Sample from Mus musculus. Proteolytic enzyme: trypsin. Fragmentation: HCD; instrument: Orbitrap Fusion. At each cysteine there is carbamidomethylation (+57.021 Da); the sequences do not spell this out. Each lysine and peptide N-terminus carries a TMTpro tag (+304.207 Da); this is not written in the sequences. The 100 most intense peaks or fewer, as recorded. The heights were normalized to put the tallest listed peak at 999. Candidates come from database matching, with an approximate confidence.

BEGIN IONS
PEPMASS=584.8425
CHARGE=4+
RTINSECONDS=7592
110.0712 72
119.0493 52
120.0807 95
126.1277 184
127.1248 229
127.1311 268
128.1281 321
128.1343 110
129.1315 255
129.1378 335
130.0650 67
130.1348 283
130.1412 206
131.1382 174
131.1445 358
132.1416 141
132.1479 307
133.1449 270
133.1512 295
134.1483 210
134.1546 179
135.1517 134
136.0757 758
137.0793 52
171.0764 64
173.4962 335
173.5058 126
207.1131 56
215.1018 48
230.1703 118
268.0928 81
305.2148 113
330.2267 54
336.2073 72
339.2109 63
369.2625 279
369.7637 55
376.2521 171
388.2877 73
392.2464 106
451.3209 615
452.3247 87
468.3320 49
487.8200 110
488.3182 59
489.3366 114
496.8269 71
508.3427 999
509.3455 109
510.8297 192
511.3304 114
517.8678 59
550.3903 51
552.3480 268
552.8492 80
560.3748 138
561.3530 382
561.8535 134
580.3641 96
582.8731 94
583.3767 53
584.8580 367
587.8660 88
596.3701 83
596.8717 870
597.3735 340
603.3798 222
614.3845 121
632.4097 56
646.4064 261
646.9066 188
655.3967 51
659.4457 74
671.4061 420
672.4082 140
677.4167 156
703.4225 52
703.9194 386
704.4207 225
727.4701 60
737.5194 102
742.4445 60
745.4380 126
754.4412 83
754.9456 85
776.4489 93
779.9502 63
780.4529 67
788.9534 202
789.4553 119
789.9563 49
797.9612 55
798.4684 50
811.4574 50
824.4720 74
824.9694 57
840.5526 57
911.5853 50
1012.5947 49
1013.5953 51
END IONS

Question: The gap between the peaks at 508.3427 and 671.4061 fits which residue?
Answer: A residue mass of 163.0633, that of tyrosine (Y), matches the observed gap of 163.0634.

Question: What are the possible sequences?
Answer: {"KPWTAVDTSAYGK": "firm, 99%"}

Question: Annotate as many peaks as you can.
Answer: 451.3209 is y1, 508.3427 is y2, 671.4061 is y3, 336.2073 is y3 2+, 742.4445 is y4, 737.5194 is b1, 369.2625 is b1 2+, 510.8297 is b3 2+, 561.3530 is b4 2+, 596.8717 is b5 2+, 646.4064 is b6 2+, 703.9194 is b7 2+, 754.4412 is b8 2+, 797.9612 is b9 2+, 552.3480 is b4-H2O 2+, 587.8660 is b5-H2O 2+, 745.4380 is b8-H2O 2+, 788.9534 is b9-H2O 2+, 824.4720 is b10-H2O 2+, 215.1018 is internal-VD, 136.0757 is Imm-Y, 305.2148 is cleaved tag, 126.1277 is tag reporter, 127.1248 is tag reporter, 127.1311 is tag reporter, 128.1281 is tag reporter, 128.1343 is tag reporter, 129.1315 is tag reporter, 129.1378 is tag reporter, 130.1348 is tag reporter, 130.1412 is tag reporter, 131.1382 is tag reporter, 131.1445 is tag reporter, 132.1416 is tag reporter, 132.1479 is tag reporter, 133.1449 is tag reporter, 133.1512 is tag reporter, 134.1483 is tag reporter, 134.1546 is tag reporter, 135.1517 is tag reporter, 137.0793 is Imm-Y 13C, 369.7637 is b1 2+ 13C, 452.3247 is y1 13C, 509.3455 is y2 13C, 511.3304 is b3 2+ 13C, 552.8492 is b4-H2O 2+ 13C, 561.8535 is b4 2+ 13C, 597.3735 is b5 2+ 13C, 646.9066 is b6 2+ 13C, 672.4082 is y3 13C, 704.4207 is b7 2+ 13C, 754.9456 is b8 2+ 13C, 789.4553 is b9-H2O 2+ 13C, 789.9563 is b9-H2O 2+ 13C2, 798.4684 is b9 2+ 13C, 824.9694 is b10-H2O 2+ 13C

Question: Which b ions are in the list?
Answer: b1, b3, b4, b5, b6, b7, b8 and b9.

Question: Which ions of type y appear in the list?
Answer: y1, y2, y3 and y4.

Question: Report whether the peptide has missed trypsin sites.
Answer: None were missed.

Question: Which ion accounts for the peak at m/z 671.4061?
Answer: That peak, m/z 671.4061, is y3: the last 3 residues (YGK), charge 1+.